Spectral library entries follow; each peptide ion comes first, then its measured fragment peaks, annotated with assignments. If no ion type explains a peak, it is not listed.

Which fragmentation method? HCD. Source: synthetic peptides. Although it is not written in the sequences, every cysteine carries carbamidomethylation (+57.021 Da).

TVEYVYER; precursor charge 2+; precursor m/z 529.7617
136.076 13 immonium Y
173.128 582 a2
175.119 34 y1
183.113 11 b2-H2O
201.123 557 b2
229.118 32 internal VE
283.650 11 y4++
293.113 13 internal EY
304.161 29 y2
312.156 13 b3-H2O
330.166 132 b3
420.699 17 y6-H2O++
429.704 27 y6++
465.232 13 a4
467.226 148 y3
479.238 32 y7++
493.229 49 b4
566.293 142 y4
592.294 15 b5
729.357 265 y5
840.388 29 y6-H2O
858.399 999 y6
957.466 14 y7
How sure: 0.99